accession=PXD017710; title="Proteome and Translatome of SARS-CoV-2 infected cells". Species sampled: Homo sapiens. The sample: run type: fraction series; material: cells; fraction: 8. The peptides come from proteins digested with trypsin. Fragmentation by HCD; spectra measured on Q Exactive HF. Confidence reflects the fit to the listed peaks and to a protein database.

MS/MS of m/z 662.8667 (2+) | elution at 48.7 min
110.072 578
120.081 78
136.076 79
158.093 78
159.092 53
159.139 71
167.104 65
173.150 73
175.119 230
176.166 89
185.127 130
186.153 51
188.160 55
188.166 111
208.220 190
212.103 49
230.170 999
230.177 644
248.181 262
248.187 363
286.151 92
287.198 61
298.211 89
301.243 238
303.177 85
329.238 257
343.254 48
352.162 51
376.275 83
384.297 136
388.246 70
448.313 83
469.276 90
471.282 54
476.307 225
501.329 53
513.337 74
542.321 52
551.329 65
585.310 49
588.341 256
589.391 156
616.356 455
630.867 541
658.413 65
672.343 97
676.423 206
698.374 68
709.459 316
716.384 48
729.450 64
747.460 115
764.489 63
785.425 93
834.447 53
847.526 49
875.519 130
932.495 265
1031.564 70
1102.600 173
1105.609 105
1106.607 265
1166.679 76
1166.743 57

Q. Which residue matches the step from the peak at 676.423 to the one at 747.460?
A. It works out to 71.037, which fits alanine (A) (residue mass 71.037).

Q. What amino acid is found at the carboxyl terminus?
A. Arginine [R].

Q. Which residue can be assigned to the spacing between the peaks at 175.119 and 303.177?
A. The difference is 128.058, which corresponds to glutamine (Q), residue mass 128.059.

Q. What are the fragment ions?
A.
175.119: y1
303.177: y2
329.238: b1
476.307: b2
589.391: b3
676.423: b4
747.460: b5
875.519: b6
158.093: y1-NH3
286.151: y2-NH3
585.310: y5-CH4SO
672.343: y6-CH4SO
785.425: y7-CH4SO
932.495: y8-CH4SO
658.413: b4-H2O
729.450: b5-H2O
301.243: a1
448.313: a2
847.526: a6
630.867: precursor-CH4SO(2+)
120.081: imm F
230.170: whole tag

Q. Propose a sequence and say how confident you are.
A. (tmt)-VFLSAQM(ox)QR, almost certain

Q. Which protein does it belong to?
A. Protein ITPRID2 (ITPRID2, P28290), residues 218 to 226.